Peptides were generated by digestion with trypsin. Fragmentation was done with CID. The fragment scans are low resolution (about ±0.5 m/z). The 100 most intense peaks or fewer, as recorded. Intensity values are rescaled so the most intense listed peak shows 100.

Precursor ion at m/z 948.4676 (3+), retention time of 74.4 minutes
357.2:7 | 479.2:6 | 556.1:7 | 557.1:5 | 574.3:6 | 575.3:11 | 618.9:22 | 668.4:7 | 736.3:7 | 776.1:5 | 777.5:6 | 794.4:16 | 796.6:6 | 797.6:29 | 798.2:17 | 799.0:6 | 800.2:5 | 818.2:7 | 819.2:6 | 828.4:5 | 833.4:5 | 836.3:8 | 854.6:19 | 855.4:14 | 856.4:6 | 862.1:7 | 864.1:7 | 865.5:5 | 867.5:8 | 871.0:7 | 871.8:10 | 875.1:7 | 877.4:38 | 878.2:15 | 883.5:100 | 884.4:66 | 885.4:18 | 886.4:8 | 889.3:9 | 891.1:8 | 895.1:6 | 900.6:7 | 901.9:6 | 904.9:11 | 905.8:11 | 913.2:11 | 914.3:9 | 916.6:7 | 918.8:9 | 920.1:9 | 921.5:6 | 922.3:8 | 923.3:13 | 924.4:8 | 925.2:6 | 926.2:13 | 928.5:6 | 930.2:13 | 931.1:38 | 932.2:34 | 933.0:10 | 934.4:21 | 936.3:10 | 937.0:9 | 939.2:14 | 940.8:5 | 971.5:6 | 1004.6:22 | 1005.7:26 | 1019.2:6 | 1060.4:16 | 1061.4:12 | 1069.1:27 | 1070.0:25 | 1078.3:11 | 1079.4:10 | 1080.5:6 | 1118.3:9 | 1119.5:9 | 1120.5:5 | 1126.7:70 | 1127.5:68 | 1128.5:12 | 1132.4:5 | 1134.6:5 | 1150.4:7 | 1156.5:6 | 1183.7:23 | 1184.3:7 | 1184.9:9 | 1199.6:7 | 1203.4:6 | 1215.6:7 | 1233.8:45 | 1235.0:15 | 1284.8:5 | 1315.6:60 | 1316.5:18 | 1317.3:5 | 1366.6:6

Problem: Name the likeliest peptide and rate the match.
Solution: LTYTLDEIEGPFEVSPDGTVKFEEK, confident, 99%

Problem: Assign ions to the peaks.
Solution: 479.2 [b4] | 575.3 [y10++ or b5-NH3] | 618.9 [y11++] | 668.4 [y12++] | 797.6 [y14-H2O++] | 877.4 [y23+++] | 883.5 [y16++] | 939.2 [y17-H2O++] | 1004.6 [y18++] | 1069.1 [y19++] | 1126.7 [y20++] | 1233.8 [y22++] | 1284.8 [b23++] | 1315.6 [y23++]

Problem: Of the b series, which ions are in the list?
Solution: b4 and b23.

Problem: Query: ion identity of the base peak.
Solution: The ion y16++ accounts for m/z 883.5: the last 16 residues (GPFEVSPDGTVKFEEK), charge 2+.

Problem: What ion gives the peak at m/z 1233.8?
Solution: The identity of the m/z 1233.8 peak is y22++: the last 22 residues (TLDEIEGPFEVSPDGTVKFEEK), charge 2+.

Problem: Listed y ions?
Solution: y11, y12, y16, y18, y19, y20, y22 and y23.